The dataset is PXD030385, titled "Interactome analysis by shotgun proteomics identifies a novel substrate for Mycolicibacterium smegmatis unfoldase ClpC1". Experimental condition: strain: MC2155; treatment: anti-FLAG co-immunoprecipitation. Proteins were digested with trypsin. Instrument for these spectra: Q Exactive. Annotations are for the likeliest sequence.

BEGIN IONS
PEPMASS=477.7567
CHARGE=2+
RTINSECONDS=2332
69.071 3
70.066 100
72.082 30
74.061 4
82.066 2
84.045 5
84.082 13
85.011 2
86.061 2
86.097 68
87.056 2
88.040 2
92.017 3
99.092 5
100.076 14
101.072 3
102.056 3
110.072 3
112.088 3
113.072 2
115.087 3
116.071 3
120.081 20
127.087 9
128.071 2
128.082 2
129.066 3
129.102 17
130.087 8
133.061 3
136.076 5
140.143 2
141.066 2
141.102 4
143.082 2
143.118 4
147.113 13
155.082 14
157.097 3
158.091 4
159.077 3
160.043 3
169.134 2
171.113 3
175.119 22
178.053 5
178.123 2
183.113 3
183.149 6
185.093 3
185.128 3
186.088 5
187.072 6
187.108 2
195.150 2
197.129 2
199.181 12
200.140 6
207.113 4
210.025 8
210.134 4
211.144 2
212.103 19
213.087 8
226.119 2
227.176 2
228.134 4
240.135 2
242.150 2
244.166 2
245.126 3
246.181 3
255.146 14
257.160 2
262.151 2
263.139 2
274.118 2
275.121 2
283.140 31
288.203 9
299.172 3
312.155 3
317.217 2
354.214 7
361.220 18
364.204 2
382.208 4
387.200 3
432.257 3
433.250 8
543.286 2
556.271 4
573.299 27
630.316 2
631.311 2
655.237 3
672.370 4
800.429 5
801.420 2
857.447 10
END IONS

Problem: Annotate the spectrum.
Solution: 70.066 Imm-P | 72.082 Imm-V | 88.040 Imm-D | 101.072 int. GA-CO | 112.088 Imm-R-NH3 | 127.087 a2 | 129.066 int. GA | 143.118 int. AV-CO | 155.082 b2 | 158.091 y1-NH3 | 169.134 int. VP-CO | 171.113 int. AV | 175.119 y1 | 185.093 int. PD-CO | 186.088 int. GGA | 187.108 int. VS | 197.129 int. VP | 212.103 b3 | 213.087 int. PD | 228.134 int. GAV | 245.126 y2-NH3 | 255.146 a4 | 262.151 y2 | 283.140 b4 | 312.155 int. VPD | 354.214 a5 | 361.220 y3 | 382.208 b5 | 556.271 y5-NH3 | 573.299 y5 | 672.370 y6 | 800.429 y8 | 857.447 y9

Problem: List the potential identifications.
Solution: PGGAVPDVSR 99%

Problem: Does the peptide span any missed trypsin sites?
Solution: No.

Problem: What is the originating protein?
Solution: RecBCD enzyme subunit RecD (recD, A0QS28), residues 120 to 129.

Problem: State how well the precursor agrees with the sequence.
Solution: Calculated m/z 477.7538 implies an error of +6.1 ppm.

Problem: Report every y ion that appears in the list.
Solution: y1, y2, y3, y5, y6, y8 and y9.